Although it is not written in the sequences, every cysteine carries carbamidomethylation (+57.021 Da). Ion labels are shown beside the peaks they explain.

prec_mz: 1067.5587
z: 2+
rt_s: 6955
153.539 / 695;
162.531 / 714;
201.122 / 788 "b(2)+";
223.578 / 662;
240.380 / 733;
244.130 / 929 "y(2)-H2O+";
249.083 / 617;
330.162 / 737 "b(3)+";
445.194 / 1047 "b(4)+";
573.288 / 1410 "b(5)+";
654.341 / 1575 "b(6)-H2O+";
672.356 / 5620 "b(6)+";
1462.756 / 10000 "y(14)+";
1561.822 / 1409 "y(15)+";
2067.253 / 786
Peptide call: SLEDKVPETTTGTILSLSDK, probability 90%
PTMs: none | Elemental formula: C91H156N22O36 | Explained intensity: 85% | Backbone bonds with an ion: 5 of 19 | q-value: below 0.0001 | Source protein: Glycine--tRNA ligase beta subunit (glyS, O67898) | Species: Aquifex aeolicus | Order not fixed by the main ion series: S1-L2, P7-K20

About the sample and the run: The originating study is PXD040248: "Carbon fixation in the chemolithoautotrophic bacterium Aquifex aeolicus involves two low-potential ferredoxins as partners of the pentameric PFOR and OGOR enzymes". Sample organism: Aquifex aeolicus. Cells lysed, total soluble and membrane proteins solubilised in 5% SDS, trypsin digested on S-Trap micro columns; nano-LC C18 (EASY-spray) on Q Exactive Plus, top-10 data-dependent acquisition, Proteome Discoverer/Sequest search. The sample: strain: VF5; material: cells; medium: SME mineral medium with H2/CO2 and thiosulfate; time: late exponential phase; extract: soluble fraction. Cleavage enzyme: trypsin. The data were collected using HCD fragmentation.